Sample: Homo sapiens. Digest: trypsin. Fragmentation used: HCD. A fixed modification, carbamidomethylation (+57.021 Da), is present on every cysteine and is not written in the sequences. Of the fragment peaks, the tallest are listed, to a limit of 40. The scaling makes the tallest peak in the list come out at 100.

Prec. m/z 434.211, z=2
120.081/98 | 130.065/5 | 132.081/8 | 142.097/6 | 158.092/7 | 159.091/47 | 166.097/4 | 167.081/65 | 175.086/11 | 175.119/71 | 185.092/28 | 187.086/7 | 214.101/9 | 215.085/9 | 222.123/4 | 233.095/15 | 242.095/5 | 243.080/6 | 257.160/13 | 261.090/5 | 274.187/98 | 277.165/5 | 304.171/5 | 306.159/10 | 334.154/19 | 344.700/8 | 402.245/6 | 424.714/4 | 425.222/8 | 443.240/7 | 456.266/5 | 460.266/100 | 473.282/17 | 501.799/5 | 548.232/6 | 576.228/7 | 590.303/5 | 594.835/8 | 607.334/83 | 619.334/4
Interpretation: Q[Deamidated]MFWVR (near certain)
Mods: deamidation on Q1 | Elemental formula: C41H58N10O9S | Theoretical neutral mass: 866.4109 Da | Intensity explained: 72% | Bond coverage: 4 of 5 | Neutral mass: 866.407 Da
Assignments: 120.081 imm F, 158.092 y1-NH3, 159.091 imm W, 175.119 y1, 233.095 a2, 243.080 b2-H2O, 257.160 y2-NH3, 261.090 b2, 274.187 y2, 304.171 y4++, 306.159 internal-FW-CO, 334.154 internal-FW, 443.240 y3-NH3, 460.266 y3, 576.228 b4-H2O, 590.303 y4-NH3, 607.334 y4